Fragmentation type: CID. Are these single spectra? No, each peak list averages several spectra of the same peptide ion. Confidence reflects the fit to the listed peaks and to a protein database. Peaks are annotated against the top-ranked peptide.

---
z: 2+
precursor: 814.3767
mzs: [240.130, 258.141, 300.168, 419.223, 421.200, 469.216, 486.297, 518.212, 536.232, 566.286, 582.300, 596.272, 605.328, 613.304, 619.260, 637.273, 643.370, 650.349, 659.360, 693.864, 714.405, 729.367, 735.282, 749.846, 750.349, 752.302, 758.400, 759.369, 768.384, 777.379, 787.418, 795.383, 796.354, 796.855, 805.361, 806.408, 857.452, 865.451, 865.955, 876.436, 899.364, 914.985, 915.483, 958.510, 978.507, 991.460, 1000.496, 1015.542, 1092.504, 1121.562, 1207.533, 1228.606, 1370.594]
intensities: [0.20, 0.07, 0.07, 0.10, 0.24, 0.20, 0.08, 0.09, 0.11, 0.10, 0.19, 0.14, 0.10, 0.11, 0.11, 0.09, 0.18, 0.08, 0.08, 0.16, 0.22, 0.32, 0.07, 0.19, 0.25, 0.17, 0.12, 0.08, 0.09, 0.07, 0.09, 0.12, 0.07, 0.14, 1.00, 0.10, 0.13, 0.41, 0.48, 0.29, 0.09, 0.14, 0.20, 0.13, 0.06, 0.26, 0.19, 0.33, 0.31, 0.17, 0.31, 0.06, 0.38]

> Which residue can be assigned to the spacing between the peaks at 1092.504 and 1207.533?
Gap: 115.029 | Match: aspartate (D) | Residue mass: 115.027

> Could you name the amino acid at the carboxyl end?
Arginine, R.

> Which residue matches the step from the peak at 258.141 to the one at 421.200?
A gap of 163.059 fits tyrosine (Y), residue mass 163.063.

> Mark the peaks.
- 240.130: b2-H2O
- 258.141: b2
- 421.200: b3
- 469.216: y3
- 536.232: b4
- 582.300: y4
- 619.260: b5-H2O
- 637.273: b5
- 729.367: y5
- 735.282: b6-NH3
- 749.846: y11²⁺
- 750.349: y11²⁺+i
- 752.302: b6
- 805.361: precursor-H2O²⁺
- 876.436: y6
- 899.364: b7
- 991.460: y7
- 1092.504: y8
- 1207.533: y9
- 1370.594: y10

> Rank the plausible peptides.
EKYDTDFFIMYR (confidence 0.99)

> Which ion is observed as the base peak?
The peak at m/z 805.361 is precursor-H2O²⁺: the whole peptide after loss of water.

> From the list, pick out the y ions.
y3, y4, y5, y6, y7, y8, y9, y10 and y11.

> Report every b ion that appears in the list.
b2, b3, b4, b5, b6 and b7.

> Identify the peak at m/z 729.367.
m/z 729.367 is y5: the last 5 residues (FIMYR), charge 1+.